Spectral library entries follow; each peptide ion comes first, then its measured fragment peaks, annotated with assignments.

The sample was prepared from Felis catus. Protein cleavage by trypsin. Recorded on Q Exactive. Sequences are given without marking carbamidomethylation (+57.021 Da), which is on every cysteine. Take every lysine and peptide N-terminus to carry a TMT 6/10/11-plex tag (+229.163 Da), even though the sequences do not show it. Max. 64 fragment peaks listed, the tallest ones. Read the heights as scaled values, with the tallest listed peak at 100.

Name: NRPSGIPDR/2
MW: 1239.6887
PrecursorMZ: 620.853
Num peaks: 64
112.09 5 immonium R-NH3
113.07 2
115.09 4
116.07 7
157.11 3 y1-H2O
158.09 6 y1-NH3
175.12 100 y1
175.16 3
176.16 4
188.16 4
213.09 6 int(PD)
230.11 4
230.17 31 intact tag
242.11 2 int(PSG)
255.11 1
273.12 5 y2-NH3
289.21 3
317.20 4
327.17 4
327.20 2
344.21 5 b1
370.17 12 y3-NH3
371.21 3 b5^2
376.28 3
387.20 6 y3
388.24 5
413.76 7
427.76 4 b6^2
458.29 13
460.28 1
483.29 6 b2-NH3
500.32 6 b2
533.80 22 b8^2
542.30 4
542.80 11
573.32 3
590.84 11
599.84 6
603.34 6
611.33 3
611.85 30 p-H2O^2
612.34 76 p-NH3^2
723.38 3 y7-H2O
724.39 10 b5-NH3
741.39 16 y7
809.48 7
826.51 10 a6
827.50 2
837.48 7 b6-NH3
854.50 5 b6
909.46 3
994.60 6
995.60 1
1049.56 6 b8-NH3
1050.55 2
1064.52 2
1065.55 4
1066.58 36 b8
1068.55 3
1080.53 6
1081.54 10
1083.56 6
1084.57 6
1085.55 3
Confidence: fairly confident, 95%

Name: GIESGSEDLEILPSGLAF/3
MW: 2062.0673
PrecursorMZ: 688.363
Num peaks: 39
102.06 6 immonium E
103.05 6
110.07 7
115.09 4
120.08 100 immonium F
136.08 24
159.09 9
159.11 6
166.09 47 y1
167.08 6
175.12 35
187.11 16
197.13 6
211.14 5 int(LP)
224.10 17 int(PSG-H2O)
230.17 30 intact tag
237.12 5 y2
242.11 23 int(PSG)
243.13 5 int(IE)
272.14 7
286.18 17
294.14 7
312.16 5
327.20 24
355.20 18 int(LPSG)
376.27 19
400.27 9 b2
433.30 5
473.33 9
529.32 17 b3
591.31 5 y6
616.34 7 b4
673.37 8 b5
701.42 6
760.40 8 b6
1004.47 49 b8
1005.46 22
1117.56 6 b9
1246.58 24
Confidence: confident, 99%

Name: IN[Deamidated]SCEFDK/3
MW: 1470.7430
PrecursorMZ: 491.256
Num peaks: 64
102.06 19 immonium E
103.05 7
110.07 45
115.06 8
116.02 12
120.08 84 immonium F
125.11 9
133.04 21 immonium C(cam)
133.07 8
134.06 4
136.08 8
158.09 10
173.06 8
173.15 5
175.12 19
176.16 7
188.16 6
199.07 5
230.17 100 intact tag
231.11 7
245.18 7
248.18 27
274.10 7
288.20 26
301.24 4
304.16 6
310.12 5
315.26 12 a1
321.69 12
329.24 6
343.25 26 b1
344.21 13
360.28 8
376.28 94 y1
377.24 14
392.20 4
430.29 4 a2
452.94 15
458.28 39 b2
463.28 8
473.29 6 y2-H2O
476.31 8
503.28 17
505.32 22
527.30 11 b3-H2O
544.33 6
545.31 20 b3
574.36 7
592.36 12
602.35 15
613.38 6
614.33 11
623.38 7
638.37 17 y3
642.38 10
677.35 9 a4
678.91 5
693.45 12
705.35 11 b4
715.44 10
806.39 8 a5
824.44 12
826.44 6
834.39 11 b5
Confidence: confident, 99%

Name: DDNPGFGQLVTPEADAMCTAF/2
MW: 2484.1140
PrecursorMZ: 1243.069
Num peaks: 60
104.05 8 immonium M
110.07 8
120.08 31 immonium F
133.04 9 immonium C(cam)
136.08 9
138.05 100
168.07 41
169.10 11
171.08 10
185.09 8
186.08 8
199.11 29
204.09 24
212.99 7
227.10 53
230.17 60 intact tag
244.08 9
248.18 8
274.09 11
298.14 45 int(PEA)
345.20 14 b1
366.14 12
376.28 51
395.15 8
399.19 38 int(TPEA)
413.17 65 int(PEAD)
460.22 78 b2
484.20 32 int(PEADA)
498.26 8
514.21 12
539.25 10
546.27 8 a3
557.25 11 b3-NH3
563.34 9
567.24 9
574.27 70 b3
585.25 8
587.28 13
615.24 10 int(PEADAM)
664.38 9
728.34 33 b5
847.41 11
851.46 10
875.40 43 b6
879.48 46
932.42 24 b7
978.53 40
979.55 9
1060.49 75 b8
1091.61 41
1145.57 27
1173.57 71 b9
1174.55 13
1204.70 34
1272.65 75 b10
1329.66 10
1355.65 13
1373.67 41 b11
1427.73 11
1484.72 20
Confidence: confident, 99%

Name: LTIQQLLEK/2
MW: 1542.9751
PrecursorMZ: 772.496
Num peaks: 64
101.07 7 immonium Q
102.06 6 immonium E
110.07 15
120.08 43
136.08 31
155.08 6
159.09 16
167.08 6
175.12 9
176.16 4
183.11 7
183.15 4
184.10 3
187.14 4
188.16 8
199.11 3
201.12 4
211.11 6
211.14 3
215.14 3
229.12 3
229.17 3
230.17 100 intact tag
237.17 3
248.18 20
266.15 4
280.17 3
301.21 3
315.26 13 a1
343.25 19 b1
359.19 10
367.20 4
369.72 3
372.24 6
376.28 45 y1
388.24 6
400.27 4
444.30 15 b2
473.33 37
491.28 7
505.32 12 y2
528.34 3
529.39 3 a3
556.33 4
557.39 9 b3
618.40 10 y3
648.39 6
654.27 3
685.43 11 b4
731.48 9 y4
738.43 7
754.43 4
756.44 8
763.97 3 p-NH3^2
813.49 9 b5
869.53 5
926.58 8 b6
974.50 11
987.60 7 y6
1073.58 7
1168.70 3 b8
1202.73 6
1385.82 8
1386.87 14
Confidence: confident, 99%